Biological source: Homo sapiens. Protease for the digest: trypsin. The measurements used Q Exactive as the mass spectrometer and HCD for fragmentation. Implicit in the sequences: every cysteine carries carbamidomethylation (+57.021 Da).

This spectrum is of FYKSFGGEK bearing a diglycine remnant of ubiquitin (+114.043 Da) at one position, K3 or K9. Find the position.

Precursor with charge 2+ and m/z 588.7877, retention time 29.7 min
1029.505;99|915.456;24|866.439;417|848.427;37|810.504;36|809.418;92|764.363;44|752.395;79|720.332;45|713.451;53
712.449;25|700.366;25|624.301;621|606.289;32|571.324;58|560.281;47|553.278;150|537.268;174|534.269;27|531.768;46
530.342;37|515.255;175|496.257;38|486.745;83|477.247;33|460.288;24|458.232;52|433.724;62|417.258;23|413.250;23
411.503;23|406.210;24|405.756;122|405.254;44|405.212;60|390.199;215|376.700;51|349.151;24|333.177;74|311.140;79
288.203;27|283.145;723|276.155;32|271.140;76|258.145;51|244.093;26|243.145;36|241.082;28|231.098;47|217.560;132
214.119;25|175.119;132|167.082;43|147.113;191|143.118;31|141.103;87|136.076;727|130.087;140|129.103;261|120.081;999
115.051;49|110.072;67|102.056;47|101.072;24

Checked against y1 at 147.113, y5 at 537.268 and y6 at 624.301: K3 fits, no fit for K9. The site turns out to be K3: FYK[GG]SFGGEK.

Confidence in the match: 99%
Peak annotations:
immonium E	102.056
int(GG)	115.051
immonium F	120.081
y1-18	129.103
y1-17	130.087
immonium Y	136.076
y1	147.113
int(GGE)	244.093
y2-18	258.145
y2	276.155
a2	283.145
b2	311.140
y3	333.177
int(SFGG)	349.151
y4	390.199
int(YK[GG])	406.210
y7(2+)	433.724
int(K[GG]SF)	477.247
y8(2+)	515.255
int(K[GG]SFG)	534.269
y5	537.268
b3	553.278
y6-18	606.289
y6	624.301
y7-18	848.427
y7	866.439
y8	1029.505